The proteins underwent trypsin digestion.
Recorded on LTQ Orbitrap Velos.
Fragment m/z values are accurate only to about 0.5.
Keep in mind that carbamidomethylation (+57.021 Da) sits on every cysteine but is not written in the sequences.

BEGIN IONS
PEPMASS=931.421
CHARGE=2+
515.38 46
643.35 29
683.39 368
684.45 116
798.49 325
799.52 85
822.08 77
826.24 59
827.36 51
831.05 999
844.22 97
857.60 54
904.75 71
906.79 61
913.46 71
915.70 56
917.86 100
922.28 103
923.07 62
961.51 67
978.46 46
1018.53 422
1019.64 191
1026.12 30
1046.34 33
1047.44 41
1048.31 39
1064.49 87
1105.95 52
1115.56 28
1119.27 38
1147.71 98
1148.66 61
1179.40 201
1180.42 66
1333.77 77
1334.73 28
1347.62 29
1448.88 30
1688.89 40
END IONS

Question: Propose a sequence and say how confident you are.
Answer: SNPDS(+27.99)WEGYDPAQLVR
Reliability: 85%
Close rivals: none

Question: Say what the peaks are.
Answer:
y14²⁺	831.05
y9	1018.53
y6	683.39
y7	798.49
b10	1179.40
y9 isotope	1019.64
y6 isotope	684.45
parent-H2O²⁺	922.28
y10	1147.71
b7	844.22
b9	1064.49
y7 isotope	799.52
y11	1333.77
y8	961.51
b10 isotope	1180.42
y10 isotope	1148.66
b7-H2O	826.24
y4	515.38
b9-NH3	1047.44
b9-H2O	1046.34
b12	1347.62
y11 isotope	1334.73

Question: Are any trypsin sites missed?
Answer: Zero missed sites.

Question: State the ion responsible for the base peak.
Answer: The identity of the m/z 831.05 peak is y14²⁺: the last 14 residues (PDSWEGYDPAQLVR), charge 2+.

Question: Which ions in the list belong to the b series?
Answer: b7, b9, b10 and b12.